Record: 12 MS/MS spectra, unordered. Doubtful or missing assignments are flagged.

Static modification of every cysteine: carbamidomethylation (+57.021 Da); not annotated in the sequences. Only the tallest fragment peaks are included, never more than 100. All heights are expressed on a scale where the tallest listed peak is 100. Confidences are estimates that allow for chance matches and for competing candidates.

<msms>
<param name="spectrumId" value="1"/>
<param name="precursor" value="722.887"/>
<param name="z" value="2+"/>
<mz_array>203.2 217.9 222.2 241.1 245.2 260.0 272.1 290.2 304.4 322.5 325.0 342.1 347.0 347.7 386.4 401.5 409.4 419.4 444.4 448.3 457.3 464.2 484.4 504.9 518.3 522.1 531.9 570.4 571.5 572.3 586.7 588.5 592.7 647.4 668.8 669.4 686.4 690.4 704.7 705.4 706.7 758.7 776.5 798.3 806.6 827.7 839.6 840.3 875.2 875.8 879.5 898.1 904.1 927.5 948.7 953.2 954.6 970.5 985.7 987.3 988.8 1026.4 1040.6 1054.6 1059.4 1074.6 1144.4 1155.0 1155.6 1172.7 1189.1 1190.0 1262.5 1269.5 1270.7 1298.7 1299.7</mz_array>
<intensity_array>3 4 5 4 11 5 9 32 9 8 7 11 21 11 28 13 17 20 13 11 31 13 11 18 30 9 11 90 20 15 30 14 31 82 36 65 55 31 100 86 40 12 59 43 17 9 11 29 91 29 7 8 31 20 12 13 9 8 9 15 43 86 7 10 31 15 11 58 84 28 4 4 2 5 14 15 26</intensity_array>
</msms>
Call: [Delta:H(2)C(2)]-VFLALVEEVEDR, fairly high, 90%
Labelled peaks: 290.2: y2 | 419.4: y3 | 518.3: y4 | 647.4: y5 | 776.5: y6 | 875.2: y7 | 988.8: y8 | 1059.4: y9 | 1172.7: y10 | 386.4: b3 | 457.3: b4 | 570.4: b5 | 669.4: b6 | 798.3: b7 | 927.5: b8 | 1026.4: b9 | 1155.6: b10 | 1270.7: b11 | 272.1: y2-H2O | 970.5: y8-H2O | 245.2: a2 | 571.5: b5 iso1

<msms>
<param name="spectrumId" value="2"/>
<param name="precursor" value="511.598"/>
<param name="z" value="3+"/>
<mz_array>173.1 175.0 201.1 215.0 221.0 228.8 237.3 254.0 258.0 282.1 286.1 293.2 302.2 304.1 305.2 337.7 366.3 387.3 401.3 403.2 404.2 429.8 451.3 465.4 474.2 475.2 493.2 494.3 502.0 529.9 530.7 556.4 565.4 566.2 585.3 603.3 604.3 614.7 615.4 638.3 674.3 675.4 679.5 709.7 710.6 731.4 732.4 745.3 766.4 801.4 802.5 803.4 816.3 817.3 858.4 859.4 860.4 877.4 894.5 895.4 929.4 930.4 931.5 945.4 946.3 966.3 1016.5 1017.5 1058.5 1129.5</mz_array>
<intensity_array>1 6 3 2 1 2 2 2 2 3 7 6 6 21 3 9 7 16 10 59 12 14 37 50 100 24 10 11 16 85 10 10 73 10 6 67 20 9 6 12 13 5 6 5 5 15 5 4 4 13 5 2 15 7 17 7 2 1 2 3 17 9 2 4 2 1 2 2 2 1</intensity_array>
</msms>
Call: LECIARDAELVDK via the M+1 peak, high, 99%
Labelled peaks: 474.2: y4 | 603.3: y5 | 302.2: y5^2 | 674.3: y6 | 337.7: y6^2 | 945.4: y8 | 1016.5: y9 | 1129.5: y10 | 565.4: y10^2 | 709.7: y12^2 | 403.2: b3 | 858.4: b7 | 429.8: b7^2 | 929.4: b8 | 465.4: b8^2 | 1058.5: b9 | 529.9: b9^2 | 585.3: y5-H2O | 556.4: y10-H2O^2 | 215.0: a2 | 404.2: b3 iso1 | 475.2: y4 iso1 | 604.3: y5 iso1 | 675.4: y6 iso1 | 859.4: b7 iso1 | 930.4: b8 iso1 | 946.3: y8 iso1

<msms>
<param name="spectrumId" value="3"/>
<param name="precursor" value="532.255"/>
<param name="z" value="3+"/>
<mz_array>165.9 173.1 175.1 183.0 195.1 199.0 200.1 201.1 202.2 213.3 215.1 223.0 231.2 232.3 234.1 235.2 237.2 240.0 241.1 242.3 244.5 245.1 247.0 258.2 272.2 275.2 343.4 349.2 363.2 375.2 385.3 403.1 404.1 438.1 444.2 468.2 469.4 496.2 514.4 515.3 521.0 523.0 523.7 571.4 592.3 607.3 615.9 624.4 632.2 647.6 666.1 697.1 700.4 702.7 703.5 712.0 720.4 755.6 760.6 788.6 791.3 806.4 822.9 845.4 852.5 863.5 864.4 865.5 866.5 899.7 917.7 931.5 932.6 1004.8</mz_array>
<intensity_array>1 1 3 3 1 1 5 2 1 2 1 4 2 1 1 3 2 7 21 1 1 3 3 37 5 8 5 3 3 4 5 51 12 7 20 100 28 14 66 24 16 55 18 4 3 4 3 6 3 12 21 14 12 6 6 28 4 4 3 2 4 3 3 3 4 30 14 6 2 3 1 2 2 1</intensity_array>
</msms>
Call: EDSESDGSQKSLRR via the M+1 peak, low, 50%; else EAMHTCLKQSAYR, very low, 10%
Another sequence also explains some of the peaks.
Labelled peaks under the best match: 175.1: y1 | 444.2: y3 | 931.5: y8 | 245.1: b2 | 720.4: b7 | 468.2: b9^2 | 514.4: y4-NH3 | 515.3: y4-NH3 iso1

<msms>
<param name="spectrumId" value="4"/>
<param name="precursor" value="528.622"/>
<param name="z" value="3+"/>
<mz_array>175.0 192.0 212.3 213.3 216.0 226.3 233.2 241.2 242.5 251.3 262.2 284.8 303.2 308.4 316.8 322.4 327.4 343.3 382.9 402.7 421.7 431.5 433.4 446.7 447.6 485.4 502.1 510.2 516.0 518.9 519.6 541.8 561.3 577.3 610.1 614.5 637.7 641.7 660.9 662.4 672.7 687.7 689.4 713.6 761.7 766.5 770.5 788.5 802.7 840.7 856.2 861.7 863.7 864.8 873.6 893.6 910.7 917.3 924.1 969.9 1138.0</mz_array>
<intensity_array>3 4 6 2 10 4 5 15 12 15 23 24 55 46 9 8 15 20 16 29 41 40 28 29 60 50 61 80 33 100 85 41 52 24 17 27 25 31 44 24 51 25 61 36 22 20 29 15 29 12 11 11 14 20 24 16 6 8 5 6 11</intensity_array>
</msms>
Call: no confident match

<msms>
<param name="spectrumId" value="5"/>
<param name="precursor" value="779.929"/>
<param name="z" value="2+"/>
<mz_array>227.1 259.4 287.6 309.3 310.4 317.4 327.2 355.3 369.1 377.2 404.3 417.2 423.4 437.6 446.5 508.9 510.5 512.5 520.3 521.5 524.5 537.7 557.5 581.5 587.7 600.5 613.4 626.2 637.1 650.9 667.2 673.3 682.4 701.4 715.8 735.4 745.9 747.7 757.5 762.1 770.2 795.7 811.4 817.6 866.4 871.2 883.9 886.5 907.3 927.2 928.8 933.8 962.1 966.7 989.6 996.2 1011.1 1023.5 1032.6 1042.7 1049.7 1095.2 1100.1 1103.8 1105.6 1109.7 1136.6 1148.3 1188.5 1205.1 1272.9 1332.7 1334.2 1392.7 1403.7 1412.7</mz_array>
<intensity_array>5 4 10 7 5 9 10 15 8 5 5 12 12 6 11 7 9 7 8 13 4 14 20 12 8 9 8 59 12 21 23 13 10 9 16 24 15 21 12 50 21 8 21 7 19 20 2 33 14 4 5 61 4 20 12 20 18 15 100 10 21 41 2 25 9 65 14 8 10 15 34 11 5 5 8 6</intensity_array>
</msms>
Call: [Delta:H(2)C(2)]-TVQTAVFLYSLYK, fairly high, 90%
Labelled peaks: 423.4: y3 | 673.3: y5 | 933.8: y7 | 1032.6: y8 | 1103.8: y9 | 1332.7: y11 | 667.2: y11^2 | 227.1: b2 | 355.3: b3 | 626.2: b6 | 886.5: b8 | 1049.7: b9 | 1136.6: b10 | 1412.7: b12 | 327.2: a3 | 510.5: y4 or b5-NH3

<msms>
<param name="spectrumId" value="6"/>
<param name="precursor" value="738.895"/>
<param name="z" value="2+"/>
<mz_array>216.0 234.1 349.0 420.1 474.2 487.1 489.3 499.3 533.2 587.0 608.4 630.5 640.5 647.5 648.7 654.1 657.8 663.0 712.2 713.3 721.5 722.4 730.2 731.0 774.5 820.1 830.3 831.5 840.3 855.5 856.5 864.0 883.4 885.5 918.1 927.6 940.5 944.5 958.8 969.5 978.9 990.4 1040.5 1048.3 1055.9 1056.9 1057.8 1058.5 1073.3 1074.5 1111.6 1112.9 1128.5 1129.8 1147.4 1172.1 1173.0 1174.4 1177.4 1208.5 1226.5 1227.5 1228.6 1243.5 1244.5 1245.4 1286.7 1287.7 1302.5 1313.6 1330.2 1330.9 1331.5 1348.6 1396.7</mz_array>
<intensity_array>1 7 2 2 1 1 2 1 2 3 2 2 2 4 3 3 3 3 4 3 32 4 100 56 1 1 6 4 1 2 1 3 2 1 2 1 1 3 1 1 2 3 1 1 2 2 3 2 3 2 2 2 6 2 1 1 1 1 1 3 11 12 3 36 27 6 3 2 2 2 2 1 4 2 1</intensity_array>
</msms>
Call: W[Trp->Kynurenin]NVSRPSLLADSK, fairly high, 90%
Labelled peaks: 234.1: y2 | 420.1: y4 | 533.2: y5 | 830.3: y8 | 1073.3: y10 | 587.0: y11^2 | 1286.7: y12 | 647.5: b5 | 944.5: b8 | 1128.5: b10 | 1243.5: b11 | 1226.5: b11-NH3 | 1313.6: b12-NH3 | 730.2: p-H2O^2 | 1074.5: y10 iso1 | 1244.5: b11 iso1 | 1287.7: y12 iso1

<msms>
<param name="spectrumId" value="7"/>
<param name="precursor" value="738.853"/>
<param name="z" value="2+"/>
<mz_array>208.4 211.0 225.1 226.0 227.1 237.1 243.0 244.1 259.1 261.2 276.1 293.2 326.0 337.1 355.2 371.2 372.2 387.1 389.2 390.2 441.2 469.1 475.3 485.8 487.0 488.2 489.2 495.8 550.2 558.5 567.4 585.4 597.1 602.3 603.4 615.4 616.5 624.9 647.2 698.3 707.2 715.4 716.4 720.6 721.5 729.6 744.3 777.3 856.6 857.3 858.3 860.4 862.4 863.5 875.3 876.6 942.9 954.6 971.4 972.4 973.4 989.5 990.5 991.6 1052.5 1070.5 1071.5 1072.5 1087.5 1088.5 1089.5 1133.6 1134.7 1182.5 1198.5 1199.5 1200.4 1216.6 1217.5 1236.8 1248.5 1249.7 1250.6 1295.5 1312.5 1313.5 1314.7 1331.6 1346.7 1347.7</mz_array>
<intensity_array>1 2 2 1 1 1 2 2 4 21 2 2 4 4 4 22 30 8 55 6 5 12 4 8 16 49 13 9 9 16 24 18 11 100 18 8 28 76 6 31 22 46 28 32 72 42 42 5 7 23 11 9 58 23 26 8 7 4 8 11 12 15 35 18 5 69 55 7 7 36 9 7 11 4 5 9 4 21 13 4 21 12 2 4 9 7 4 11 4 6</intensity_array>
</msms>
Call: EVDE[Methyl]QM[Oxidation]LNVQNK, fairly high, 90%
Labelled peaks: 261.2: y2 | 389.2: y3 | 488.2: y4 | 602.3: y5 | 715.4: y6 | 862.4: y7 | 990.5: y8 | 495.8: y8^2 | 1133.6: y9 | 567.4: y9^2 | 1248.5: y10 | 624.9: y10^2 | 1347.7: y11 | 615.4: b5 | 875.3: b7 | 989.5: b8 | 1088.5: b9 | 1216.6: b10 | 243.0: y2-H2O | 371.2: y3-H2O | 372.2: y3-NH3 | 698.3: y6-NH3 | 973.4: y8-NH3 | 326.0: b3-H2O | 469.1: b4-H2O | 597.1: b5-H2O | 744.3: b6-H2O | 857.3: b7-H2O | 971.4: b8-H2O | 972.4: b8-NH3 | 1070.5: b9-H2O | 1198.5: b10-H2O | 1199.5: b10-NH3 | 1312.5: b11-H2O | 729.6: p-H2O^2 | 390.2: y3 iso1 | 489.2: y4 iso1 | 603.4: y5 iso1 | 863.5: y7 iso1 | 991.6: y8 iso1 | 1071.5: b9-H2O iso1 | 1089.5: b9 iso1 | 1200.4: b10-NH3 iso1 | 1217.5: b10 iso1 | 1249.7: y10 iso1

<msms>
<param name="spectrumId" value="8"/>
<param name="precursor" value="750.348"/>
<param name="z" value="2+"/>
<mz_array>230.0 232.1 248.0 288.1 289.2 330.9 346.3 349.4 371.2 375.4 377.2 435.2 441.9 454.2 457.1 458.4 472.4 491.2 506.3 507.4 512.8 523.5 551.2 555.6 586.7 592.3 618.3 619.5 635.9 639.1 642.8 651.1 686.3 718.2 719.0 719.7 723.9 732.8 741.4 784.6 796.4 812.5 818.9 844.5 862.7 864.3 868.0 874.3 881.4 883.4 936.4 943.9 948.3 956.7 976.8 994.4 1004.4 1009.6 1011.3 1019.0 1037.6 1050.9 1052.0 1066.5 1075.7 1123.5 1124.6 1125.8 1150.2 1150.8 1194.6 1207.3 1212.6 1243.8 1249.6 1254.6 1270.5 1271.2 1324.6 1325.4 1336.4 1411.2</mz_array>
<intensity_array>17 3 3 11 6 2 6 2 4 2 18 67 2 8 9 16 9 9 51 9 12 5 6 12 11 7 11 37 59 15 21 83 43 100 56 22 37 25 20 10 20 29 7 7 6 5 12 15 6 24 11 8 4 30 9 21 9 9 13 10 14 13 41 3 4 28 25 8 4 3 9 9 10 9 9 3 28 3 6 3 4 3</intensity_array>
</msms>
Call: TQMM[Dioxidation]DLELAM[Oxidation]LR, low, 55%; else TQM[Dioxidation]MDLELAM[Oxidation]LR, very low, 35%
Positional isomers that this scan does not fully resolve.
Labelled peaks under the best match: 288.1: y2 | 435.2: y3 | 506.3: y4 | 619.5: y5 | 1270.5: y10 | 635.9: y10^2 | 230.0: b2 | 639.1: b5 | 881.4: b7 | 994.4: b8 | 1212.6: b10 | 844.5: y7-NH3 | 864.3: b7-NH3 | 1194.6: b10-H2O | 741.4: p-H2O^2 | 507.4: y4 iso1

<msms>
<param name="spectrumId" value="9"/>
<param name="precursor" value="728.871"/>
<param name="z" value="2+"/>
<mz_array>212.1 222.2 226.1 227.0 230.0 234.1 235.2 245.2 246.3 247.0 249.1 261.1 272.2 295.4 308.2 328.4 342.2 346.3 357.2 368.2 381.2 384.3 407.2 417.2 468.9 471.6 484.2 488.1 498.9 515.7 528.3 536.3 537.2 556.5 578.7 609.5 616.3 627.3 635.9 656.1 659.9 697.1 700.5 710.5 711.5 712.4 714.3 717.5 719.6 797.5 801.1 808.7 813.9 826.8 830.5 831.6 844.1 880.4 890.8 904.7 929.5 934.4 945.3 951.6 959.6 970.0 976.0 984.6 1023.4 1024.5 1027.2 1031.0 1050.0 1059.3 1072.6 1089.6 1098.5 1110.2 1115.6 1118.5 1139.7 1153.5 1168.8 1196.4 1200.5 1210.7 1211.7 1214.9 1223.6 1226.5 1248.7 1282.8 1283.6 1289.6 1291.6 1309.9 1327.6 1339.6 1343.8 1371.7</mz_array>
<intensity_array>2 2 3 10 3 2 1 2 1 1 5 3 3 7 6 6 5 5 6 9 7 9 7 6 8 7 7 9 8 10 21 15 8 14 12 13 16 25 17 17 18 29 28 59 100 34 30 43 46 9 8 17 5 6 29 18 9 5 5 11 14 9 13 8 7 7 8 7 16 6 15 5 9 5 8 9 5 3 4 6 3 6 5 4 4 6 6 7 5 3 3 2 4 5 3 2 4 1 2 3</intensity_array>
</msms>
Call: [Delta:H(2)C(2)]-VNQCVIGTAQANR, fairly high, 90%
Labelled peaks: 717.5: y7 | 830.5: y8 | 929.5: y9 | 1089.6: y10 | 609.5: y11^2 | 368.2: b3 | 528.3: b4 | 627.3: b5 | 797.5: b7 | 272.2: y2-NH3 | 342.2: y3-H2O | 1072.6: y10-NH3 | 536.3: y10-H2O^2 | 222.2: b2-H2O | 880.4: b8-H2O | 951.6: b9-H2O | 719.6: p-H2O^2 | 831.6: y8 iso1

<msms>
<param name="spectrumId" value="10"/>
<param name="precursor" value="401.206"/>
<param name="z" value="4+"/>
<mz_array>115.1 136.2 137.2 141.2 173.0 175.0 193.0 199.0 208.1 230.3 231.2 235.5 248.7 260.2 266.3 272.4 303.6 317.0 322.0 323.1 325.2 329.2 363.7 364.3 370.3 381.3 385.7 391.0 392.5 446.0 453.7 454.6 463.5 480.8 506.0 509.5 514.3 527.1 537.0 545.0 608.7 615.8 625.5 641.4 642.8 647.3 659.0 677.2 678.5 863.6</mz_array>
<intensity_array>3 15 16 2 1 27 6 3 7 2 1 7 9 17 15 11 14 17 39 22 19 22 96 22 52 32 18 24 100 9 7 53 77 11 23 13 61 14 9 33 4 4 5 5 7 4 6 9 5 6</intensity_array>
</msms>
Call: [Acetyl]-GREEYEGPNKKPR, fairly high, 85%
Labelled peaks: 175.0: y1 | 272.4: y2 | 322.0: y5^2 | 370.3: y6^2 | 266.3: y7^3 | 463.5: y8^2 | 545.0: y9^2 | 363.7: y9^3 | 514.3: b4 | 677.2: b5 | 863.6: b7 | 480.8: b8^2 | 625.5: y5-NH3 | 136.2: imm. Y

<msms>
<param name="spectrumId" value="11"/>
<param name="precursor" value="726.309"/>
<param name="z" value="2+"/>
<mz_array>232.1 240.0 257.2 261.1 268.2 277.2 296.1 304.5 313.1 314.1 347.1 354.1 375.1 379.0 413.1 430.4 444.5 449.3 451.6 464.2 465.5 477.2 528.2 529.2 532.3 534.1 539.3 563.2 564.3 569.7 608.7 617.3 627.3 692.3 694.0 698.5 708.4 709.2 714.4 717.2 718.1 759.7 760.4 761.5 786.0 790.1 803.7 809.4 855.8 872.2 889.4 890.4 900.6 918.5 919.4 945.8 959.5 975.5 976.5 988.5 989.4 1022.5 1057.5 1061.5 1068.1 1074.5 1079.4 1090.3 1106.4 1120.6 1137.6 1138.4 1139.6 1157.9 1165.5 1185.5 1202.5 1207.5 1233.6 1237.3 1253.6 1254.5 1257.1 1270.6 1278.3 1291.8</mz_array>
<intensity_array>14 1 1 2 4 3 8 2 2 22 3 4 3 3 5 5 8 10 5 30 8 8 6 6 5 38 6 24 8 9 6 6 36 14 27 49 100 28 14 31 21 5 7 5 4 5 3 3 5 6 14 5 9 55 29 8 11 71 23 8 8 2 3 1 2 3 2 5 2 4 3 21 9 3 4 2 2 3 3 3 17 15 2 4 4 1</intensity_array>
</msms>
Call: [Delta:H(2)C(2)]-ATDYGPEEVCER, fairly high, 90%
Labelled peaks: 464.2: y3 | 563.2: y4 | 692.3: y5 | 918.5: y7 | 975.5: y8 | 1138.4: y9 | 569.7: y9^2 | 1253.6: y10 | 627.3: y10^2 | 314.1: b3 | 477.2: b4 | 534.1: b5 | 760.4: b7 | 889.4: b8 | 988.5: b9 | 296.1: b3-H2O | 449.3: a4 | 717.2: p-H2O^2 | 564.3: y4 iso1 | 761.5: b7 iso1 | 890.4: b8 iso1 | 919.4: y7 iso1 | 976.5: y8 iso1 | 1254.5: y10 iso1

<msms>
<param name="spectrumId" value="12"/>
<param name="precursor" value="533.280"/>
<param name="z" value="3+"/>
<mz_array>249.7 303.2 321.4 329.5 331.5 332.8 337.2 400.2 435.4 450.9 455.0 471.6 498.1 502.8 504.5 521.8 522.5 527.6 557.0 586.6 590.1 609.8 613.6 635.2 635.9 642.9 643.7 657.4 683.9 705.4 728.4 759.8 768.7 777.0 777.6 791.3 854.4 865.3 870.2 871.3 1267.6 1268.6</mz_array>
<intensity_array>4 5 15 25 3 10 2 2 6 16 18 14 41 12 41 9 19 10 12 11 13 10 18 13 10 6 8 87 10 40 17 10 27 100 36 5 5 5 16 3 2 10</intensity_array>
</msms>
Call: unknown

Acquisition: Source organism: Homo sapiens. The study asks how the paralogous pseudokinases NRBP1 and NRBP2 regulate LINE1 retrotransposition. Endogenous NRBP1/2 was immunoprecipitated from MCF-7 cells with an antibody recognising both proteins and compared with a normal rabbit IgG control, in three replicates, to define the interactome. CHAPS lysis, anti-NRBP1/2 or IgG immunoprecipitation on Protein G Dynabeads, 4–12% Bis-Tris gel, in-gel trypsin digestion; nanoLC C18 on LTQ Orbitrap XL (TOP5) or Orbitrap Elite (TOP25), data-dependent acquisition. The digest was prepared with trypsin. MS2 resolution: low (0.5 m/z tolerance).